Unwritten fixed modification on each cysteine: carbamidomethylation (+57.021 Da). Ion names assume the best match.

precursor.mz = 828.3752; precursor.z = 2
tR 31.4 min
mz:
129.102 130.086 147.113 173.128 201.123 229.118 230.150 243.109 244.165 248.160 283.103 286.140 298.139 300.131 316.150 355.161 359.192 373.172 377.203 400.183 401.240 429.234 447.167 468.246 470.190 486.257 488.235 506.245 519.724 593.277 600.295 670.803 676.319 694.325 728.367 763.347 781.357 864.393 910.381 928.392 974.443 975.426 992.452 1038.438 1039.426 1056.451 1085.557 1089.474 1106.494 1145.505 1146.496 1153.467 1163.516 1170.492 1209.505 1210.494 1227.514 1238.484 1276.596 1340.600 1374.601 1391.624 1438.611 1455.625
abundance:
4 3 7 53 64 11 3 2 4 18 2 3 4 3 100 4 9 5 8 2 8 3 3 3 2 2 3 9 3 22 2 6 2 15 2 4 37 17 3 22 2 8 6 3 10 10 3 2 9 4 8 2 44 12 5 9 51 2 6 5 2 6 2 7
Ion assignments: y(1) 147.113, y(2) 248.160, y(3) 377.203, y(4) 506.245, y(5) 593.277, y(6) 694.325, y(7) 781.357, y(8) 928.392, y(9) 1056.451, y(10) 1170.492, y(11) 1227.514, y(12) 1340.600, y(12)^2 670.803, y(13) 1455.625, b(2) 201.123, b(3) 316.150, b(4) 429.234, b(5) 486.257, b(6) 600.295, y(1)-H2O 129.102, y(1)-NH3 130.086, y(2)-H2O 230.150, y(3)-H2O 359.192, y(4)-H2O 488.235, y(6)-H2O 676.319, y(7)-H2O 763.347, y(8)-CH4SO 864.393, y(8)-H2O 910.381, y(9)-CH4SO 992.452, y(9)-H2O 1038.438, y(9)-NH3 1039.426, y(9)-H2O^2 519.724, y(10)-CH4SO 1106.494, y(10)-NH3 1153.467, y(11)-CH4SO 1163.516, y(11)-H2O 1209.505, y(11)-NH3 1210.494, y(12)-CH4SO 1276.596, y(13)-CH4SO 1391.624, y(13)-NH3 1438.611, b(3)-H2O 298.139, b(5)-H2O 468.246, a(2) 173.128, a(4) 401.240, internal-LD 229.118, internal-NQ 243.109, internal-DIG 286.140, internal-GNQ 300.131, internal-DIGN 400.183, internal-GNQM(ox) 447.167
Candidates: {"SLDIGNQM(ox)STSEETK": 0.99}
Mods: oxidation on M8
Formula: C65H110N18O30S
Theoretical neutral mass: 1654.7356 Da
Share of listed intensity explained: 93%
Backbone bonds with an ion: 13 of 14
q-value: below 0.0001
From protein: SCY1-like protein 2 (Scyl2, Q8CFE4)
Species: Mus musculus
Neutral mass: 1654.736 Da
Stretches of unproven order: S1-L2

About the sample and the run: The origin of the sample is Mus musculus. Recorded for this sample: strain: Min6; material: pancreatic beta cell line cells; treatment: anti-Flag pull-down; extract: Flag immunoprecipitation eluate. Peptides were generated by digestion with trypsin. MS2 spectra: HCD, acquired on Orbitrap Fusion Lumos.